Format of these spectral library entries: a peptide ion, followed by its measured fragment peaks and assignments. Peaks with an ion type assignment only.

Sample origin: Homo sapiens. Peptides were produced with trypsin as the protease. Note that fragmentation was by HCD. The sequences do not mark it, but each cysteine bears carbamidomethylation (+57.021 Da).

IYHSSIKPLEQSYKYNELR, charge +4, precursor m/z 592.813
[
- 101.071 : 7.3 = imm(Q)
- 102.055 : 7.8 = imm(E)
- 110.071 : 78.7 = imm(H)
- 136.076 : 100.0 = imm(Y)
- 175.119 : 29.0 = y1
- 183.149 : 25.5 = int PL-28
- 201.123 : 7.4 = int SI
- 211.144 : 14.0 = int PL
- 225.098 : 22.4 = int HS
- 249.159 : 49.5 = a2
- 273.134 : 7.5 = int YH-28
- 277.154 : 8.8 = b2
- 288.203 : 44.7 = y2
- 301.129 : 28.4 = int YH
- 340.186 : 9.6 = int PLE
- 414.213 : 29.1 = b3
- 417.245 : 7.6 = y3
- 425.214 : 7.7 = int HSSI
- 513.931 : 31.2 = y12^3+
- 523.776 : 41.1 = y17^4+
- 524.026 : 49.1 = y17^4+ 13C
- 531.288 : 25.6 = y4
- 536.774 : 7.5 = y8^2+
- 564.542 : 9.2 = y18^4+
- 564.794 : 12.4 = y18^4+ 13C
- 565.042 : 9.8 = y18^4+ 13C2
- 570.269 : 12.8 = b5-18
- 588.274 : 9.1 = b5
- 600.803 : 9.2 = y9^2+
- 652.345 : 26.4 = y16^3+
- 656.318 : 8.2 = y10-18^2+
- 665.325 : 23.4 = y10^2+
- 665.826 : 26.8 = y10^2+ 13C
- 683.351 : 13.8 = b6-18
- 692.362 : 20.9 = b12^2+
- 694.351 : 38.9 = y5
- 698.031 : 35.6 = y17^3+
- 721.865 : 17.0 = y11^2+
- 722.368 : 19.0 = y11^2+ 13C
- 752.385 : 14.5 = y18^3+
- 770.393 : 70.2 = y12^2+
- 822.446 : 14.1 = y6
- 834.439 : 10.1 = y13^2+
- 978.014 : 11.3 = y16^2+
- 1072.542 : 8.9 = y8
]
Chance of being right: 99%

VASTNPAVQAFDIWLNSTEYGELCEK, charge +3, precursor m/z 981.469
[
- 120.081 : 27.6 = imm(F)
- 129.103 : 16.0 = y1-18
- 136.076 : 15.6 = imm(Y)
- 143.118 : 8.1 = a2
- 147.113 : 13.5 = y1
- 159.092 : 100.0 = imm(W)
- 169.097 : 9.4 = int PA
- 171.113 : 11.2 = b2
- 201.124 : 9.6 = int DI-28
- 228.135 : 14.3 = int VQ
- 229.119 : 8.2 = int DI
- 258.146 : 9.0 = b3
- 268.166 : 7.5 = int PAV
- 272.176 : 9.8 = int IW-28
- 276.156 : 9.5 = y2
- 300.172 : 9.4 = int IW
- 396.225 : 7.6 = int PAVQ
- 436.187 : 35.1 = y3
- 455.227 : 7.8 = b5-18
- 462.198 : 10.4 = int QAFD
- 467.262 : 7.0 = int PAVQA
- 473.236 : 15.0 = b5
- 549.271 : 32.2 = y4
- 624.297 : 7.8 = b7-17
- 641.325 : 13.0 = b7
- 678.313 : 9.7 = y5
- 722.384 : 8.6 = b8-18
- 723.374 : 7.9 = b8-17
- 735.334 : 42.0 = y6
- 740.394 : 16.8 = b8
- 868.455 : 10.0 = b9
- 898.396 : 44.8 = y7
- 939.495 : 11.2 = b10
- 1027.441 : 21.5 = y8
- 1128.483 : 23.1 = y9
- 1201.588 : 25.5 = b12
- 1215.518 : 25.1 = y10
- 1312.536 : 13.4 = y11-17
- 1314.678 : 16.1 = b13
- 1329.565 : 51.4 = y11
- 1442.643 : 21.0 = y12
- 1628.729 : 10.4 = y13
]
Chance of being right: 99%

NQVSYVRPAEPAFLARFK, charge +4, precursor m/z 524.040
[
- 120.081 : 81.0 = imm(F)
- 136.075 : 17.7 = imm(Y)
- 141.102 : 14.5 = int PA-28
- 159.112 : 9.8 = int VS-28
- 169.097 : 21.2 = int PA
- 187.107 : 8.7 = int VS
- 223.107 : 21.8 = int SY-28
- 226.081 : 43.0 = b2-17
- 243.108 : 64.8 = b2
- 251.102 : 7.7 = int SY
- 280.128 : 17.9 = int PAE-18
- 298.138 : 10.7 = int PAE
- 317.704 : 19.8 = y5^2+
- 342.176 : 16.5 = b3
- 391.238 : 29.9 = y6^2+
- 450.282 : 9.7 = y3
- 454.238 : 9.7 = int RPAE
- 468.269 : 8.1 = y12^3+
- 475.283 : 66.0 = y8^2+
- 501.291 : 24.2 = y13^3+
- 521.318 : 100.0 = y4
- 555.645 : 17.4 = y14^3+
- 584.656 : 60.7 = y15^3+
- 617.678 : 18.6 = y16^3+
- 623.847 : 9.5 = y11^2+
- 634.401 : 98.3 = y5
- 701.900 : 10.1 = y12^2+
- 751.432 : 25.9 = y13^2+
- 781.469 : 99.5 = y6
- 832.964 : 32.0 = y14^2+
- 852.507 : 28.1 = y7
- 867.970 : 7.6 = y15-17^2+
- 876.480 : 56.9 = y15^2+
- 949.558 : 28.4 = y8
]
Chance of being right: 90%